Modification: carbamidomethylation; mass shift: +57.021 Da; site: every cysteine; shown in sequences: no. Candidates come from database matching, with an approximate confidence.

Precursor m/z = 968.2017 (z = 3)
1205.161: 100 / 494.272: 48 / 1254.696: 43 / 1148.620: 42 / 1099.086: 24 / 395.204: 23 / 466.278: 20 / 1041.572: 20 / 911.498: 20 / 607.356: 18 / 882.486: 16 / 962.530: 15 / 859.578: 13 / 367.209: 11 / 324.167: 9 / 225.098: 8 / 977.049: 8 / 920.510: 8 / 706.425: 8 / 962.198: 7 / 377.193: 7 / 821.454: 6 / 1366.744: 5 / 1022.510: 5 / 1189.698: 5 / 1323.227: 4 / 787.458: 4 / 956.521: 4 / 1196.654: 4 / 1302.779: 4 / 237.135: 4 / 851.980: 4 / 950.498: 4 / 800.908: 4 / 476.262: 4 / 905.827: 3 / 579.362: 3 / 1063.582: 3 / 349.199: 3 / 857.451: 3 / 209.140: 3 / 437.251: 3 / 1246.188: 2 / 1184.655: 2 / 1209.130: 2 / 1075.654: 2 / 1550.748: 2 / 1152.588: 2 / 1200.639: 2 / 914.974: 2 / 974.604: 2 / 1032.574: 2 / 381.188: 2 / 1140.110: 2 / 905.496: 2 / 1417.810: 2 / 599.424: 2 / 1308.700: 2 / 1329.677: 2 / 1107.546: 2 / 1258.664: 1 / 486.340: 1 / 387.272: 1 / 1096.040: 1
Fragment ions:
387.272,y3 +VLR
486.340,y4 +V
599.424,y5 +L
859.578,y7 +FL
974.604,y8 +D
1075.654,y9 +T
1189.698,y10 +N
1302.779,y11 +I
1417.810,y12 +D
787.458,y13^2+ +R
851.980,y14^2+ +E
920.510,y15^2+ +H
977.049,y16^2+ +I
1041.572,y17^2+ +E
1099.086,y18^2+ +D
1148.620,y19^2+ +V
1205.161,y20^2+ +I
1254.696,y21^2+ +V
1323.227,y22^2+ +H
882.486,y22^3+
1366.744,y23^2+ +S
395.204,b4
494.272,b5 +V
607.356,b6 +I
706.425,b7 +V
821.454,b8 +D
950.498,b9 +E
1063.582,b10 +I
1200.639,b11 +H
1329.677,b12 +E
800.908,b14^2+ +RD
857.451,b15^2+ +I
1022.510,b18^2+ +NTD
1096.040,b19^2+ +F
1152.588,b20^2+ +L
1209.130,b21^2+ +L
1258.664,b22^2+ +V
911.498,y15-H2O^2+
1032.574,y17-H2O^2+
1140.110,y19-NH3^2+
1196.654,y20-NH3^2+
1246.188,y21-NH3^2+
377.193,b4-H2O
476.262,b5-H2O
367.209,a4
466.278,a5
579.362,a6
962.198,precursor-H2O^3+
962.530,precursor-NH3^3+
209.140,int(HV-CO)
225.098,int(SH)
237.135,int(HV)
324.167,int(SHV)
437.251,int(ISHV)
Suggested sequence: GISHVIVDEIHERDINTDFLLVVLR (prob. 99%)
Molecular formula: C130H212N36O39 | Monoisotopic mass: 2901.5712 Da | Precursor mass error: +4.1 ppm | Cleavages seen: 21 of 24 | Taxon: Homo sapiens | Observed mass: 2901.583 Da

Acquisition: In terms of species, the sample is from Homo sapiens. Experimental condition: strain: HEK293T; material: cells; treatment: control immunoprecipitation. Proteins were digested with trypsin. The data were collected using HCD fragmentation.